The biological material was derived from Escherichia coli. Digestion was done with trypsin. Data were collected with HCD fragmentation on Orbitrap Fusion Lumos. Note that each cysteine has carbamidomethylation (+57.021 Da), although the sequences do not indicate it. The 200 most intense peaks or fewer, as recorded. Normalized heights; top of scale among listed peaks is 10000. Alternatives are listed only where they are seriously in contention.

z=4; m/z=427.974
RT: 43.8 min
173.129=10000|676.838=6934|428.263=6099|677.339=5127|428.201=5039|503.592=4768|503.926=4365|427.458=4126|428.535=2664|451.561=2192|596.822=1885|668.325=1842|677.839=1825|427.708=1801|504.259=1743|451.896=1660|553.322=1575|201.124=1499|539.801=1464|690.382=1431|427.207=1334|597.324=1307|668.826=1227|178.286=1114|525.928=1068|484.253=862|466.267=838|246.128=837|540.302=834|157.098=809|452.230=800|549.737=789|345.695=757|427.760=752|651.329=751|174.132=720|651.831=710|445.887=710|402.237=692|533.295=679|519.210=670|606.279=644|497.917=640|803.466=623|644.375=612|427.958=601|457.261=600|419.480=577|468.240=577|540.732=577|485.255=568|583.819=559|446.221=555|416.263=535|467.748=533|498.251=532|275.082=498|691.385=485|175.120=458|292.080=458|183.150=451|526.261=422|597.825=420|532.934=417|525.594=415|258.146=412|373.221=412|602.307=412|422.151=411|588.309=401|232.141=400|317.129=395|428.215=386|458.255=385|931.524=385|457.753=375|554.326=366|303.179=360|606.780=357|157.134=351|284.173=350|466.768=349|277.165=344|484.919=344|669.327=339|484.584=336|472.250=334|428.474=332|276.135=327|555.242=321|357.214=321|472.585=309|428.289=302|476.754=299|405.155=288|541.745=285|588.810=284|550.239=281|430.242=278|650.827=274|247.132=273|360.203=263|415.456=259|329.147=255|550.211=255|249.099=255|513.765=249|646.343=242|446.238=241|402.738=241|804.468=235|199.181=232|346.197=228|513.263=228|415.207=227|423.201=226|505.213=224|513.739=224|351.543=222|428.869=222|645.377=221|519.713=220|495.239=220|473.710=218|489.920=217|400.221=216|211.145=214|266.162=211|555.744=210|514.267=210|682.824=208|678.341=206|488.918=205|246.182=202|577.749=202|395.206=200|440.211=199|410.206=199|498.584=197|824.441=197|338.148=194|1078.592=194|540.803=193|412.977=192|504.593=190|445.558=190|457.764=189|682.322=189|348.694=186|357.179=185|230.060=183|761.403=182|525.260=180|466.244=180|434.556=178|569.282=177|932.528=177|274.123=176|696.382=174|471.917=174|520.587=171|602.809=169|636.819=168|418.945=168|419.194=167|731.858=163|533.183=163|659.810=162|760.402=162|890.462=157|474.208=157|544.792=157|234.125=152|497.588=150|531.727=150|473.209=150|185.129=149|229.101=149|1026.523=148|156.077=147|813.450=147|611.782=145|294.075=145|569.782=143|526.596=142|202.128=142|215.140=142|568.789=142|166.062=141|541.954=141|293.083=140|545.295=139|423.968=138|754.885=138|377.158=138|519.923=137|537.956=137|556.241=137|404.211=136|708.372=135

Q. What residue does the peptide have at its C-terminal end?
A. R, arginine.

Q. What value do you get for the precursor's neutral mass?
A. 1707.867 Da, i.e. (m/z − 1.00728) × 4.

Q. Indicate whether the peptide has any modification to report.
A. No reportable modification.

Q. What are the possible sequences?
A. SIGVCNFQIHHLQR
How sure: 99%

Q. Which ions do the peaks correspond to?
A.
157.10: int(GV)
173.13: a2
174.13: a2 isotope
175.12: y1
201.12: b2
202.13: b2 isotope
258.15: b3
275.08: int(CN)
276.14: int(FQ)
277.17: y4^2
303.18: y2
317.13: int(GVC)
345.70: y5^2
346.20: y5^2 isotope
357.21: b4
360.20: y8^3
402.24: y6^2
402.74: y6^2 isotope
416.26: y3
422.15: int(CNF)
451.56: y10^3
451.90: y10^3 isotope
452.23: y10^3 2nd isotope
457.75: y7-17^2
458.26: y7-17^2 isotope
466.27: y7^2
466.77: y7^2 isotope
503.59: y12^3
503.93: y12^3 isotope
504.26: y12^3 2nd isotope
504.59: y12^3 3rd isotope
539.80: y8^2
540.30: y8^2 isotope
540.80: y8^2 2nd isotope
550.21: int(CNFQ)
553.32: y4
554.33: y4 isotope
588.31: y9-17^2
588.81: y9-17^2 isotope
596.82: y9^2
597.32: y9^2 isotope
597.83: y9^2 2nd isotope
668.33: y10-17^2
668.83: y10-17^2 isotope
669.33: y10-17^2 2nd isotope
676.84: y10^2
677.34: y10^2 isotope
677.84: y10^2 2nd isotope
678.34: y10^2 3rd isotope
690.38: y5
691.39: y5 isotope
754.89: y12^2
803.47: y6
804.47: y6 isotope
931.52: y7
932.53: y7 isotope
1078.59: y8

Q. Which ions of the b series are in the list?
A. b2, b3 and b4.

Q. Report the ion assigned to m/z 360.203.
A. The peak at m/z 360.203 is assigned to y8^3, which represents the last 8 residues (FQIHHLQR), charge 3+.

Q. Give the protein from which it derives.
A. Methylglyoxal reductase DkgA (dkgA, Q8XBT6), residues 134 to 147.

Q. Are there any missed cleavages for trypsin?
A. Zero missed sites.